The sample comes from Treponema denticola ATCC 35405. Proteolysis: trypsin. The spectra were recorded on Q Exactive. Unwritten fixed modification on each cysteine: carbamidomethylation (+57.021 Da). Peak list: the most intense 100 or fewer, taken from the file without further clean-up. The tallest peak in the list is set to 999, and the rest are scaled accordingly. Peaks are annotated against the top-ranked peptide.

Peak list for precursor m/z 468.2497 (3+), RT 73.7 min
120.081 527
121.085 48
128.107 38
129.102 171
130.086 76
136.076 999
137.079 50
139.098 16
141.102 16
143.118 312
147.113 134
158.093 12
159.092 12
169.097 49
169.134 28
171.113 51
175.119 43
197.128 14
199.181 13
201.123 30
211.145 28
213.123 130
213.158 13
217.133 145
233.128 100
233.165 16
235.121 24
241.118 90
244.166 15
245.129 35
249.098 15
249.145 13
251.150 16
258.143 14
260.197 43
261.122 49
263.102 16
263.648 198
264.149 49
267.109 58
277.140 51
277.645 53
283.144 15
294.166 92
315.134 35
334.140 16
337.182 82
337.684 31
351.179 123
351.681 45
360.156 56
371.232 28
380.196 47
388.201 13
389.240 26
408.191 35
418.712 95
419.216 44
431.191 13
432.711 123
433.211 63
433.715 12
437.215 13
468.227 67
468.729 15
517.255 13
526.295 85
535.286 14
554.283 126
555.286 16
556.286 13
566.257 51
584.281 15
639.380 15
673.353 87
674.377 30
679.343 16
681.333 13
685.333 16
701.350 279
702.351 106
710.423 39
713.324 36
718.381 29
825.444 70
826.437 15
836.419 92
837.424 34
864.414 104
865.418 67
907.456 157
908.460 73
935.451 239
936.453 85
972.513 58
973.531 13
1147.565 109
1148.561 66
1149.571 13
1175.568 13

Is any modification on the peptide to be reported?
No.

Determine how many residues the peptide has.
A total of 12 residues.

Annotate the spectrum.
120.081: imm. F
121.085: imm. F isotope
129.102: y1-18
130.086: y1-17
136.076: imm. Y
137.079: imm. Y isotope
143.118: a2
147.113: y1
171.113: b2
217.133: int PF-28
233.128: int YP-28
245.129: int PF
249.098: int HE-18
251.150: int LH
260.197: y2
261.122: int YP
263.102: int FD
267.109: int HE
334.140: int FDA
360.156: int PFD
371.232: y3-18
389.240: y3
408.191: int YPF
431.191: int PFDA
437.215: int DALH
526.295: y4
535.286: y9^2
639.380: y5
673.353: y11^2
681.333: int PFDALH
710.423: y6
825.444: y7
972.513: y8

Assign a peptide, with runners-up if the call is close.
GIYPFDALHELK 99%

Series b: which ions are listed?
b2.